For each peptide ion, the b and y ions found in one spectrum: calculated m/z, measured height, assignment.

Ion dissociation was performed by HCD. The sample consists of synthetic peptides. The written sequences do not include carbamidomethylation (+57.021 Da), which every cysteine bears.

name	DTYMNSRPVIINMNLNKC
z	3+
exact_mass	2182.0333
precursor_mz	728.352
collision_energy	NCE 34
#m/z, Abundance, Annotation
179.0485, 100, y1
217.0819, 23, b2
307.1435, 28, y2
380.1452, 10, b3
421.1864, 20, y3
434.6845, 3, b7++
483.2109, 4, b8++
532.7451, 3, b9++
534.2704, 9, y4
648.3134, 15, y5
736.3972, 3, y12++
768.3709, 4, b13++
779.3539, 8, y6
836.9347, 11, y14++
868.3618, 7, b7
893.3968, 12, y7
902.4550, 5, y15++
983.9866, 7, y16++
1006.4808, 6, y8
1064.4829, 9, b9
1177.5670, 13, b10
1290.6511, 2, b11
//

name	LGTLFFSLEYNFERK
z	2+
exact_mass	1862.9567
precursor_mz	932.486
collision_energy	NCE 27
#m/z, Abundance, Annotation
272.1605, 33, b3
303.2139, 11, y2
385.2445, 11, b4
532.3130, 22, b5
693.3679, 22, y5
740.3670, 33, y11++
796.9090, 33, y12++
847.4329, 22, y13++
856.4312, 33, y6
875.9436, 22, y14++
985.4738, 56, y7
1098.5579, 33, y8
1185.5898, 100, y9
1332.6583, 100, y10
1479.7267, 67, y11
//

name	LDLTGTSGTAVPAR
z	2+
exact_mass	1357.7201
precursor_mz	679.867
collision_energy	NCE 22
#m/z, Abundance, Annotation
175.1190, 2, y1
229.1183, 8, b2
246.1561, 1, y2
342.2024, 15, b3
343.2088, 100, y3
442.2773, 15, y4
443.2500, 18, b4
500.2715, 9, b5
509.2698, 9, y11++
513.3143, 11, y5
565.8118, 24, y12++
601.3192, 8, b6
614.3621, 7, y6
623.3253, 2, y13++
688.3512, 6, b7
745.3727, 2, b8
758.4155, 25, y8
846.4203, 2, b9
859.4632, 11, y9
916.4847, 30, y10
1016.5259, 16, b11
1017.5323, 24, y11
1130.6165, 2, y12
//

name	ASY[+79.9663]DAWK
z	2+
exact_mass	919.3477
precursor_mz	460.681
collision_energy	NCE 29
#m/z, Abundance, Annotation
147.1128, 31, y1
159.0764, 18, b2
333.1921, 24, y2
402.1061, 5, b3
404.2292, 18, y3
425.1626, 41, y6++
517.1330, 28, b4
519.2562, 23, y4
588.1701, 9, b5
762.2858, 60, y5
849.3179, 100, y6
//

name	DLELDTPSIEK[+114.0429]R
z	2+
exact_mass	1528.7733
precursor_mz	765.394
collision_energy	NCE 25
#m/z, Abundance, Annotation
175.1190, 4, y1
229.1183, 27, b2
358.1609, 63, b3
417.2568, 7, y2
422.2378, 7, y6++
471.2449, 14, b4
472.7616, 6, y7++
530.2751, 2, y8++
546.2994, 10, y3
586.2719, 13, b5
586.8171, 13, y9++
651.3384, 15, y10++
659.3835, 2, y4
687.3196, 25, b6
707.8804, 3, y11++
746.4155, 5, y5
843.4683, 100, y6
944.5160, 34, y7
1059.5430, 44, y8
1172.6270, 17, y9
1301.6696, 5, y10
1355.6689, 1, b11
//

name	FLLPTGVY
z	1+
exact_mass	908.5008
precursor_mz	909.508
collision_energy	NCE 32
#m/z, Abundance, Annotation
182.0812, 10, y1
261.1598, 36, b2
281.1496, 4, y2
338.1711, 5, y3
374.2438, 5, b3
439.2187, 6, y4
471.2966, 2, b4
536.2715, 100, y5
629.3657, 3, b6
649.3555, 15, y6
728.4341, 5, b7
//

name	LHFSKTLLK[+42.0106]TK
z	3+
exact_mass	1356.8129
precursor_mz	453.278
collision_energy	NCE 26
#m/z, Abundance, Annotation
147.1128, 5, y1
248.1605, 11, y2
251.1503, 68, b2
307.1765, 1, b5++
322.7207, 2, y5++
357.7003, 11, b6++
373.2445, 4, y6++
398.2187, 15, b3
414.2423, 7, b7++
418.2660, 33, y3
437.2920, 9, y7++
480.8080, 13, y8++
485.2507, 7, b4
531.3501, 62, y4
554.3422, 100, y9++
555.8372, 1, b9++
613.3456, 13, b5
622.8717, 30, y10++
644.4341, 36, y5
714.3933, 4, b6
745.4818, 24, y6
873.5768, 5, y7
960.6088, 7, y8
1107.6772, 1, y9
//

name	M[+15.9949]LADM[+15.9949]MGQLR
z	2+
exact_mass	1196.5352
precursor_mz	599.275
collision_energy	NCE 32
#m/z, Abundance, Annotation
175.1190, 42, y1
261.1267, 69, b2
288.2030, 19, y2
332.1638, 41, b3
376.1831, 7, y6++
416.2616, 8, y3
447.1908, 8, b4
469.2151, 10, y8++
473.2831, 47, y4
604.3235, 32, y5
751.3589, 33, y6
866.3859, 66, y7
937.4230, 100, y8
1050.5071, 8, y9
//

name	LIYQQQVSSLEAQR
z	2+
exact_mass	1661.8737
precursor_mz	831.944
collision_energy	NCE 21
#m/z, Abundance, Annotation
175.1190, 11, y1
227.1754, 19, b2
303.1775, 9, y2
374.2146, 23, y3
390.2387, 9, b3
503.2572, 26, y4
518.2973, 12, b4
573.2991, 5, y10++
616.3413, 10, y5
637.3284, 18, y11++
646.3559, 16, b5
703.3734, 24, y6
718.8600, 100, y12++
774.4145, 17, b6
775.4021, 9, y13++
790.4053, 79, y7
873.4828, 30, b7
889.4738, 35, y8
960.5149, 7, b8
1017.5323, 33, y9
1047.5470, 3, b9
1145.5909, 30, y10
1160.6310, 5, b10
1273.6495, 11, y11
1289.6736, 7, b11
1360.7107, 2, b12
1436.7129, 10, y12
1488.7693, 3, b13
//